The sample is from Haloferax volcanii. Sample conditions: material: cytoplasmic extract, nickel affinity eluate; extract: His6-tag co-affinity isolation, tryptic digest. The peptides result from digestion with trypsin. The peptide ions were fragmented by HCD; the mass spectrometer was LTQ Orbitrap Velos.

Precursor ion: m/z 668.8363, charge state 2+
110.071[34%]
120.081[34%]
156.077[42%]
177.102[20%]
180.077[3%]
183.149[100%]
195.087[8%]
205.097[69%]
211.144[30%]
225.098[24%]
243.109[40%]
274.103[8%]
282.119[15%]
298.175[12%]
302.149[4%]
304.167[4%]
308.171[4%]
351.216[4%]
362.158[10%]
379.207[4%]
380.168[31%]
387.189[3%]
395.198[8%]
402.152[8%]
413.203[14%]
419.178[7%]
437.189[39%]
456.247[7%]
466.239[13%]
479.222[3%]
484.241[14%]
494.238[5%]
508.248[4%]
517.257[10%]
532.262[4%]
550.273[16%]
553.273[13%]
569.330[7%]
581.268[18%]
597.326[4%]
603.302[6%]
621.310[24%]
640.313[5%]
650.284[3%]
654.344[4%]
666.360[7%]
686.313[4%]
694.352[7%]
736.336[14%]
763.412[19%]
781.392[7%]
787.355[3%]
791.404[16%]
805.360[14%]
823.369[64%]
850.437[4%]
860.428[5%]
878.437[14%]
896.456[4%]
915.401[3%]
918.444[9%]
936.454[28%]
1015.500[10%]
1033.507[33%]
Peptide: FGVPLSDALGHSH
ID confidence: 99%
Mods: none
Molecular formula: C60H89N17O18
Calculated monoisotopic mass: 1335.6571 Da
Precursor mass error: +0.7 ppm
Cleavages seen: 11 of 12
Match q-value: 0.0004
Measured neutral mass: 1335.658 Da
Residues whose order the peaks leave open: F1-G2
Assigned peaks: int(PL-CO) (183.149); b2 (205.097); y8 (823.369); y1 (156.077); y2 (243.109); y4 (437.189); imm. F (120.081); imm. H (110.071); y10 (1033.507); y3 (380.168); int(PL) (211.144); y9 (936.454); y2-H2O (225.098); y6 (621.310); a2 (177.102); y5 (550.273); int(GHS) (282.119); int(PLSDA) (484.241); int(PLSD) (413.203); y8-H2O (805.360); y7 (736.336); int(PLS) (298.175); y10-H2O (1015.500); y3-H2O (362.158); y10++ (517.257); y9-H2O (918.444); int(GH) (195.087); int(SDA) (274.103); y4-H2O (419.178); y6-H2O (603.302); int(ALGH) (379.207); b3 (304.167); int(LGH) (308.171); int(PLSDAL) (597.326); y5-H2O (532.262); y10-H2O++ (508.248); int(LSDA) (387.189)